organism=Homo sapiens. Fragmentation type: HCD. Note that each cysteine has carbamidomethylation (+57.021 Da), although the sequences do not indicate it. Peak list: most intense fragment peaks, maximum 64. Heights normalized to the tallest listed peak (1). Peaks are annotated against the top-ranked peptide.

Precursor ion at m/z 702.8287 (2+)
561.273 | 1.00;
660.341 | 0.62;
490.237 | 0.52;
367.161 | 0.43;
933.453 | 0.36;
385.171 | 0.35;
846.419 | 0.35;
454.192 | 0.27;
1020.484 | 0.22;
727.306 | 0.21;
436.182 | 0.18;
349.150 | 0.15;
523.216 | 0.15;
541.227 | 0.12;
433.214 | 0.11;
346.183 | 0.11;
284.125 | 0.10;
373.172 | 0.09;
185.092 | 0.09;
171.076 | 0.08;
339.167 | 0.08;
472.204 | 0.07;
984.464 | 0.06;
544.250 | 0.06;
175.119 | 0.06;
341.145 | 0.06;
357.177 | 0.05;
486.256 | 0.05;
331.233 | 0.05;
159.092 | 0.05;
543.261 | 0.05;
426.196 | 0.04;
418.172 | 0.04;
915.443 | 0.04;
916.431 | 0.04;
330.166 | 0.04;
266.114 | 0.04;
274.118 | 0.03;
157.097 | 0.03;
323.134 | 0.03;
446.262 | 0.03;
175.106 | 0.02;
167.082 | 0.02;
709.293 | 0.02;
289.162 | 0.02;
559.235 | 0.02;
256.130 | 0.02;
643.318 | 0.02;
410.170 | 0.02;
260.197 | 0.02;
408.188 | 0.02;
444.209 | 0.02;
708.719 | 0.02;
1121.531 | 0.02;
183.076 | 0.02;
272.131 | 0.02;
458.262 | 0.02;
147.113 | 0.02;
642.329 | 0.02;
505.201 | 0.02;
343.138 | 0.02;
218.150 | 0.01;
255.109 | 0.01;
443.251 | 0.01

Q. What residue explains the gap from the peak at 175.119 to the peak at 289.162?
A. Spacing 114.043 -> asparagine (N), residue mass 114.043.

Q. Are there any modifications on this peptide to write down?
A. Affirmative: cyclisation to pyroglutamate on the N-terminus.

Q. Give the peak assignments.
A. 175.119 [y1 +R]; 289.162 [y2 +N]; 346.183 [y3 +G]; 433.214 [y4 +S]; 490.237 [y5 +G]; 561.273 [y6 +A]; 660.341 [y7 +V]; 846.419 [y8 +W]; 933.453 [y9 +S]; 1020.484 [y10 +S]; 1121.531 [y11 +T]; 183.076 [b2 +[Gln->pyro-Glu]-QA]; 284.125 [b3 +T]; 385.171 [b4 +T]; 472.204 [b5 +S]; 559.235 [b6 +S]; 543.261 [y6-H2O]; 544.250 [y6-NH3]; 642.329 [y7-H2O]; 643.318 [y7-NH3]; 915.443 [y9-H2O]; 916.431 [y9-NH3]; 266.114 [b3-H2O]; 367.161 [b4-H2O]; 454.192 [b5-H2O]; 541.227 [b6-H2O]; 727.306 [b7-H2O]; 256.130 [a3]; 357.177 [a4]; 444.209 [a5]; 274.118 [internal SW]; 159.092 [Imm-W]

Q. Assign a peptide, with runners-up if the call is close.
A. [Gln->pyro-Glu]-QATTSSWVAGSGNR (confidence 99%)

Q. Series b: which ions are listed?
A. b2, b3, b4, b5 and b6.

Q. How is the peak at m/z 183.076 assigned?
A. The signal at m/z 183.076 corresponds to b2, namely the first 2 residues (QA), charge 1+.

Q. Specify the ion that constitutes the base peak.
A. At m/z 561.273 the ion is y6, which denotes the last 6 residues (AGSGNR), charge 1+.